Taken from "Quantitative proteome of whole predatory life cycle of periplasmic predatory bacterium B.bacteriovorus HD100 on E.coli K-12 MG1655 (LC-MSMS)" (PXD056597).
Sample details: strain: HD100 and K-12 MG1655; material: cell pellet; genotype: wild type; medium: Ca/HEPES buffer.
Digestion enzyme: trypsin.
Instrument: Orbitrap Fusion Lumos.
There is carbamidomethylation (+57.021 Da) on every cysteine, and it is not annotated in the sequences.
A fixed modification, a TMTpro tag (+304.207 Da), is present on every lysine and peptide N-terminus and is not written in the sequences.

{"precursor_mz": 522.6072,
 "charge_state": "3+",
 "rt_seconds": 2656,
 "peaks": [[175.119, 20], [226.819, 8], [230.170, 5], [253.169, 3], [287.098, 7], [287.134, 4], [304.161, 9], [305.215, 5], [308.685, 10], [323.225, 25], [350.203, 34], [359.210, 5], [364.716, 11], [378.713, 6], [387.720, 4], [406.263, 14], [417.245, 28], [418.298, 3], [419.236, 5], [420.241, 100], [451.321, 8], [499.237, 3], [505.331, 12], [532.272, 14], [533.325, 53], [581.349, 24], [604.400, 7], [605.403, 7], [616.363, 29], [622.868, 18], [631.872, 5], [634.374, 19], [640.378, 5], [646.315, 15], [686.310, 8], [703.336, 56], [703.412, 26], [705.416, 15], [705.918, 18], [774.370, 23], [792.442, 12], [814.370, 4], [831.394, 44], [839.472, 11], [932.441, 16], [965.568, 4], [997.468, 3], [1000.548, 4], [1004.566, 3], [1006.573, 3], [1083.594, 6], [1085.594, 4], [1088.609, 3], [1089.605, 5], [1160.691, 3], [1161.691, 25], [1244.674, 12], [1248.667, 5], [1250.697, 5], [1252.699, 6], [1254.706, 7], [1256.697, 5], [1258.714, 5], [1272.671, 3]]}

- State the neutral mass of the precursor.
  With 1.00728 as the proton mass, (m/z − 1.00728) × 3 = 1564.800 Da.

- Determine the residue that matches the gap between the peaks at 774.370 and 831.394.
  Observed 57.024, residue mass 57.021, matched to glycine (G).

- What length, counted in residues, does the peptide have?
  Residue count: 12.

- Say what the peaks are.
  175.119 = y1 +R | 304.161 = y2 +E | 417.245 = y3 +I | 532.272 = y4 +D | 646.315 = y5 +N | 703.336 = y6 +G | 774.370 = y7 +A | 831.394 = y8 +G | 932.441 = y9 +T | 420.241 = b1 +D | 533.325 = b2 +I | 634.374 = b3 +T | 792.442 = b5 +TG | 287.134 = y2-NH3 | 686.310 = y6-NH3 | 814.370 = y8-NH3 | 616.363 = b3-H2O | 505.331 = a2 | 287.098 = int(GND) | 305.215 = intact tag

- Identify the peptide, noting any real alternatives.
  DITTGAGNDIER [0.99]

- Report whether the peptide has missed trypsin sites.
  No missed cleavages.